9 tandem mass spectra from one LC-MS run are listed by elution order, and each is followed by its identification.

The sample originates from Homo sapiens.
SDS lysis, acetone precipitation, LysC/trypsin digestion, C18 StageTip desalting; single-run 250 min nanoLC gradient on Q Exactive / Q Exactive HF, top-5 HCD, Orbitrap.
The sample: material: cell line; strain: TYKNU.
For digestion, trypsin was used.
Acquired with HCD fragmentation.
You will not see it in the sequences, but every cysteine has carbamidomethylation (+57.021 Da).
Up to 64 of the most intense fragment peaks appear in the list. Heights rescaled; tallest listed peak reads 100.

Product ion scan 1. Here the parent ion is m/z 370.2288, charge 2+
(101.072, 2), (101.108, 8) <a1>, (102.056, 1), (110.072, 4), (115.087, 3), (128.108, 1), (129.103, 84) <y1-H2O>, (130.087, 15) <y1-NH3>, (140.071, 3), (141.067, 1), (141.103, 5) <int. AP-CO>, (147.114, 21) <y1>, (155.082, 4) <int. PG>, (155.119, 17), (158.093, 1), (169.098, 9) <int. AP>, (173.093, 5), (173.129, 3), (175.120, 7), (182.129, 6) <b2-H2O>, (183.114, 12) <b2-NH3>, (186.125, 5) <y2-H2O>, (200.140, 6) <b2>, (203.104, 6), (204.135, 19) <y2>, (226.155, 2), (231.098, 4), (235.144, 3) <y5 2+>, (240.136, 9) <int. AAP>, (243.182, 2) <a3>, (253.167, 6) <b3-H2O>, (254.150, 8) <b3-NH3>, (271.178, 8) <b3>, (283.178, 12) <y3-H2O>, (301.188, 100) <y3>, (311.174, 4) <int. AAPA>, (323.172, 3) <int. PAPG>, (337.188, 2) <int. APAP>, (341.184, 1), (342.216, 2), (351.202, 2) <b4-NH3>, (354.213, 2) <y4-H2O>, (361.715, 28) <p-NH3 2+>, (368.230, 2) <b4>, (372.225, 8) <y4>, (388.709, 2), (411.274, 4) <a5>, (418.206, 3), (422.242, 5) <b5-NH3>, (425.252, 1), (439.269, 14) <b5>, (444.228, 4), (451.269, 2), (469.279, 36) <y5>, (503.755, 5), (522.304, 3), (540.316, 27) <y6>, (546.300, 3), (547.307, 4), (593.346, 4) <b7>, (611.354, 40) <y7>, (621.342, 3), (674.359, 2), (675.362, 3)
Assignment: KAAPAPGK 0.99

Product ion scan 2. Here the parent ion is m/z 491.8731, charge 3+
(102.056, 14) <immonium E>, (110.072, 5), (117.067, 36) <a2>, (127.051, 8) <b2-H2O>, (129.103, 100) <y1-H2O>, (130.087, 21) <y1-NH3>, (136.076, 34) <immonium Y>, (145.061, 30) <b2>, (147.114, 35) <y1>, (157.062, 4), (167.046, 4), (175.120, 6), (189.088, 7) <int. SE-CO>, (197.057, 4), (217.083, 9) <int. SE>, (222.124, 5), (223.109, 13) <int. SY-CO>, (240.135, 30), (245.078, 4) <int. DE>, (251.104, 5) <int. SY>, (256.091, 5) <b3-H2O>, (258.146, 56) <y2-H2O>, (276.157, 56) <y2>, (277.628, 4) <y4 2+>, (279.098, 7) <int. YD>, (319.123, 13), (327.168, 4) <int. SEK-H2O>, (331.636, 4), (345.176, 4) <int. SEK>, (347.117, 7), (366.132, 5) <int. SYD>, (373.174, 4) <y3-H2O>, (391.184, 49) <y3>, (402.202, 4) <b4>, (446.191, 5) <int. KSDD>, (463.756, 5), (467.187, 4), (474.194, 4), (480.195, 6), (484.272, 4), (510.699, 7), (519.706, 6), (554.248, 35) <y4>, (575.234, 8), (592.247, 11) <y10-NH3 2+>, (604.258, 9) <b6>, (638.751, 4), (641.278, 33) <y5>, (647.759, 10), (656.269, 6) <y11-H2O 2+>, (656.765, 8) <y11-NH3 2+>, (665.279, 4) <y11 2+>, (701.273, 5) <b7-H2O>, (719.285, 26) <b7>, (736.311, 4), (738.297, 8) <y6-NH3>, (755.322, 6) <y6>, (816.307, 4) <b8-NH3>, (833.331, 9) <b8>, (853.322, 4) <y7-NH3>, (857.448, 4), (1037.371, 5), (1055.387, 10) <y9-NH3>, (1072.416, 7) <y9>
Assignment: GSEKSDDNSYDEK 0.99

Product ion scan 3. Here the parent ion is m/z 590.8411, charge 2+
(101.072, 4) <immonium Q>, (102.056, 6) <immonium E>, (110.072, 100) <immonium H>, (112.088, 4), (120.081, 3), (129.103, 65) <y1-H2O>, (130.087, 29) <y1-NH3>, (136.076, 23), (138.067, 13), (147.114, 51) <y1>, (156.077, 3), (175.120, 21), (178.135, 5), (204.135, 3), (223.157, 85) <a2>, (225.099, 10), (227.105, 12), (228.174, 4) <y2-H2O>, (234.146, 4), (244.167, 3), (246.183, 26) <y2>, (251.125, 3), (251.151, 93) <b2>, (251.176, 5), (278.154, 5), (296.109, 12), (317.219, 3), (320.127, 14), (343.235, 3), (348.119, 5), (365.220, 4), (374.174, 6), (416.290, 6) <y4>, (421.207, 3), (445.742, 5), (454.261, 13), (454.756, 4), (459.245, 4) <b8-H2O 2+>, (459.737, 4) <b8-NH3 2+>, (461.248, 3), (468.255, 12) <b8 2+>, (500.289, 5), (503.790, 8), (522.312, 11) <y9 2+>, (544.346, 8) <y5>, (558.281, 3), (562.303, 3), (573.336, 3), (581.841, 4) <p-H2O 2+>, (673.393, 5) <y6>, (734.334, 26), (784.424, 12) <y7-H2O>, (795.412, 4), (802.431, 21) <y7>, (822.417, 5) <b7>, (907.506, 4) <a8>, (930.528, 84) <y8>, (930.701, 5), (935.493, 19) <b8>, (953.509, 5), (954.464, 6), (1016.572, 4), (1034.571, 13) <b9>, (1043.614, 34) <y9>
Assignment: HLKEEQGLVK 0.99

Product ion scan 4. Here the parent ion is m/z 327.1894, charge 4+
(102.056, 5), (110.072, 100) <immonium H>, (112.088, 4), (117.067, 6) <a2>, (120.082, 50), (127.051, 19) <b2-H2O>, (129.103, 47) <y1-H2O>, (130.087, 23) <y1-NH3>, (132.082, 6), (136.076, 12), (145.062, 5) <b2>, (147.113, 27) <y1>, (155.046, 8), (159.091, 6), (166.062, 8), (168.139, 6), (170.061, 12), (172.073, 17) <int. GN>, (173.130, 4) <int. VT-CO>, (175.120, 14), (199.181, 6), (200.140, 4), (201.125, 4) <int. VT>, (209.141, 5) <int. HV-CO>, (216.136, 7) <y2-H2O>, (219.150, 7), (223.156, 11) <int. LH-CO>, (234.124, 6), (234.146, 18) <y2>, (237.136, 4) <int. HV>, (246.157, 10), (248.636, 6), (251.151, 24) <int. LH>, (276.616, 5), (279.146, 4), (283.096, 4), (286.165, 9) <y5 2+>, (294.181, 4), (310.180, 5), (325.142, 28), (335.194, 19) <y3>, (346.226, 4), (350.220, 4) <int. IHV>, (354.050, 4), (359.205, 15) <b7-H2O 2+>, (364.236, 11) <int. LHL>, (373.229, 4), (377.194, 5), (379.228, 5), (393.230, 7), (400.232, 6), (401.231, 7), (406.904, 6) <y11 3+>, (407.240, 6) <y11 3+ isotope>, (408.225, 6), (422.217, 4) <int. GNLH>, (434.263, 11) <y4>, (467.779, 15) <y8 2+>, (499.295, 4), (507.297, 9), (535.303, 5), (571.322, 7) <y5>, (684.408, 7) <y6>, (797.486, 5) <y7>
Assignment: SGNLHLIHVTSK 0.99

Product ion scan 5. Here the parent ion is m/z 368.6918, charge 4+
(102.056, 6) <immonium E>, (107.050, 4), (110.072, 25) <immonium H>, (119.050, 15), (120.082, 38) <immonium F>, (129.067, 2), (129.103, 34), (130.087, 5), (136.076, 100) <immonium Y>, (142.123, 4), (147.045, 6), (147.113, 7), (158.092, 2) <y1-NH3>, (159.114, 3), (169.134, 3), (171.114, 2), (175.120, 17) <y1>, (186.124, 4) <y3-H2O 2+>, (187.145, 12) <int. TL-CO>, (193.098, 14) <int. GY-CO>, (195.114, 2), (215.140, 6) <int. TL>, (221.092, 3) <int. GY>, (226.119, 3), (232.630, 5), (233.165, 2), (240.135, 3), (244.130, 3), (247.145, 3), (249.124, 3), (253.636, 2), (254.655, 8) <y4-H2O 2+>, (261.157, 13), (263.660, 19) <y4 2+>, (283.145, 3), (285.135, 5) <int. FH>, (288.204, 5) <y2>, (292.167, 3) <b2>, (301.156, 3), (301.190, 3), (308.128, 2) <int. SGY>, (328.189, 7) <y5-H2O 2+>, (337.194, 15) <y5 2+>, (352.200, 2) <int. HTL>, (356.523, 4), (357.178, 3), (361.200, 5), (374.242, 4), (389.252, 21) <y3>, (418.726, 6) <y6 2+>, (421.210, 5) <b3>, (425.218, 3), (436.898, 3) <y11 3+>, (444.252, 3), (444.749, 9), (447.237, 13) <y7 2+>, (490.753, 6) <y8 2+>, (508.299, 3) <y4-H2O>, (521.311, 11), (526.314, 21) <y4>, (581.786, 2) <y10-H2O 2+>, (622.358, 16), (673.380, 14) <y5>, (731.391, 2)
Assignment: YKEASGYFHTLR 0.99

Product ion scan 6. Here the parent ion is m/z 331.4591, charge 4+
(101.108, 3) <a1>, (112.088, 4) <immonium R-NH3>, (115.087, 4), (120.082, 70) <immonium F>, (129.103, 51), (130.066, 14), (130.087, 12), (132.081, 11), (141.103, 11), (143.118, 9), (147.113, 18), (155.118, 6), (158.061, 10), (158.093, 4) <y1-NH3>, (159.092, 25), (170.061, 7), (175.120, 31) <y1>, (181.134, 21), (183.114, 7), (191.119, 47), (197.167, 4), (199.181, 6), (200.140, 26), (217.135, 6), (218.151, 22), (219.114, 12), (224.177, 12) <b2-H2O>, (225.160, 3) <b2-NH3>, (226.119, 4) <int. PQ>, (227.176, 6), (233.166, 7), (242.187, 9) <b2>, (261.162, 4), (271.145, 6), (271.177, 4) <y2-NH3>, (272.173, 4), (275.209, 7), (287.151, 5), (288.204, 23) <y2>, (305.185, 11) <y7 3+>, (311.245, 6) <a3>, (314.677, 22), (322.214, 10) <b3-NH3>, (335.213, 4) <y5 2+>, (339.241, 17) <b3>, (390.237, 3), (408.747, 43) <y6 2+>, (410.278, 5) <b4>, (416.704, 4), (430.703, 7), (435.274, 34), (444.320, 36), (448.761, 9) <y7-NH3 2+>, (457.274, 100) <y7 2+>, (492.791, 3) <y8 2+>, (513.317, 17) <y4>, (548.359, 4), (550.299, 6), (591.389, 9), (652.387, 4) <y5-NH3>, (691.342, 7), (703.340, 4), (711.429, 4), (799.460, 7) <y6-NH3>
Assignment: KIPAPFRPQIR 0.99

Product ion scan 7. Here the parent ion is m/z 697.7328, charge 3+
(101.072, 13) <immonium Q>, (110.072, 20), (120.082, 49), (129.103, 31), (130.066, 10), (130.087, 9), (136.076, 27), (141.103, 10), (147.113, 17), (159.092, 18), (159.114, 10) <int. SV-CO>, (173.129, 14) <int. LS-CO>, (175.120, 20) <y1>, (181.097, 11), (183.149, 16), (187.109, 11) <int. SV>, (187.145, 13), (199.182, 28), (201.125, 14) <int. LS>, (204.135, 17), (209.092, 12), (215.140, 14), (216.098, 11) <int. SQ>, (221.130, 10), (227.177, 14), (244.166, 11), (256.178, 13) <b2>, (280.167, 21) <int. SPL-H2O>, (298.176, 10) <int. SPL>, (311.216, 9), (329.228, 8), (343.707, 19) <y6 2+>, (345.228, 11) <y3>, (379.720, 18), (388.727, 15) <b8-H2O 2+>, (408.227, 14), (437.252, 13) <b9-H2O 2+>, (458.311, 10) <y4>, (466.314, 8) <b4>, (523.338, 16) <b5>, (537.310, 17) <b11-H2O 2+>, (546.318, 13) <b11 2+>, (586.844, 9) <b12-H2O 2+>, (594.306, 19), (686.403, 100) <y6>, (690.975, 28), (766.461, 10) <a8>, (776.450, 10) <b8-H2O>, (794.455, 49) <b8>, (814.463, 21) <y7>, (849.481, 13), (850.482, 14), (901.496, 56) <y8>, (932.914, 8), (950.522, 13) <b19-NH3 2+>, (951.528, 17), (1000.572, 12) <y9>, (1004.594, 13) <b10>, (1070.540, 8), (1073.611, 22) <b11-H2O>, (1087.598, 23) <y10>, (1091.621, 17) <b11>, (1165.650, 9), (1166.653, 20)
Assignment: RVPLGPSSPLSVSQPMLGIR 0.99

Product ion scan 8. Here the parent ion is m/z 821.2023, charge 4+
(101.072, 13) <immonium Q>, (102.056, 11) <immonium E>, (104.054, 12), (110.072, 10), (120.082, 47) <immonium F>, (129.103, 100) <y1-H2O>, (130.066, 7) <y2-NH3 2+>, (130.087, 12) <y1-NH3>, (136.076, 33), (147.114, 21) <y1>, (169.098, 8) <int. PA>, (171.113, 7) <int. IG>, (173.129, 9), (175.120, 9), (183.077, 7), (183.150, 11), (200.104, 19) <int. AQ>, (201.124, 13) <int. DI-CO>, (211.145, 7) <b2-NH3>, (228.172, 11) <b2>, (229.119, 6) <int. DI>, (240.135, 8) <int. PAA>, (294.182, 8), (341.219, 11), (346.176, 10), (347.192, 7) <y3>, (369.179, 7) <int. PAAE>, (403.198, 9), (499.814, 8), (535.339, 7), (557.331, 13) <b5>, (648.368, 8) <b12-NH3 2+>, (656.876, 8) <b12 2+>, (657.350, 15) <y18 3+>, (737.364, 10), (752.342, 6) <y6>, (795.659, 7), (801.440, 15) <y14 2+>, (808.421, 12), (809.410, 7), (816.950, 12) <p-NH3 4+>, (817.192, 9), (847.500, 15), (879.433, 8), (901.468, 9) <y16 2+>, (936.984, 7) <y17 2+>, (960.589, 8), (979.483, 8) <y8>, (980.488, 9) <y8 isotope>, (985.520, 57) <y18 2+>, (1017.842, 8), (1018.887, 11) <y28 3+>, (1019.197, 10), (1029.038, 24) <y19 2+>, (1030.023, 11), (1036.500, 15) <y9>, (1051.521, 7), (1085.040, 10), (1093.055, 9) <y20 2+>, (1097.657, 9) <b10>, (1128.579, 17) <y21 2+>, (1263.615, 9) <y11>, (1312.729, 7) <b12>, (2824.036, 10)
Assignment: KVSEIKDILAQSPAAEPLKNIGNLFEEAEK 0.99

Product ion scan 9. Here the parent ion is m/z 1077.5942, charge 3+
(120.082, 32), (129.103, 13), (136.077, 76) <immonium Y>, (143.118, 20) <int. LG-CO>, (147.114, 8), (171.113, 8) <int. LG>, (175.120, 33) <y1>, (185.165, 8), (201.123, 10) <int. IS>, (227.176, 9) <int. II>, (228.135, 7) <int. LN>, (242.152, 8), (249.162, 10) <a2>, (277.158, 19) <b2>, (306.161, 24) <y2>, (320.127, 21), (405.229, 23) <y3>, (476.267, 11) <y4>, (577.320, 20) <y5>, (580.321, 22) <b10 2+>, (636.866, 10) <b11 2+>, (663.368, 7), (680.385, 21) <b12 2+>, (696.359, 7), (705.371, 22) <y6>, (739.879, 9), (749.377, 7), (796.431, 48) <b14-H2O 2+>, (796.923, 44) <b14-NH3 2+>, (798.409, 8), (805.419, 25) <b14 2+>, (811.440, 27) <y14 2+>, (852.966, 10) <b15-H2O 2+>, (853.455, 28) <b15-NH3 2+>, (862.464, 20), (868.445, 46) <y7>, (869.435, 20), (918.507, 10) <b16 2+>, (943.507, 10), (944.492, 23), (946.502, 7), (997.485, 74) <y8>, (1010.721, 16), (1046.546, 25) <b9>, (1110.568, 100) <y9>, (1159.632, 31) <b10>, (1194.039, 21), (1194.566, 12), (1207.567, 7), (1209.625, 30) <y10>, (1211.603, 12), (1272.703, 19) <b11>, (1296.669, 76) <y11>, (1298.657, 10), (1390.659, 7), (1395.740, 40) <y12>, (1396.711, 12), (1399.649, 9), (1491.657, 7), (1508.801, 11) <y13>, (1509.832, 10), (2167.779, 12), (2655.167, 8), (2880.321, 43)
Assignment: LYLGDKELNIISYSLLVSVLEYQTAVMR 0.99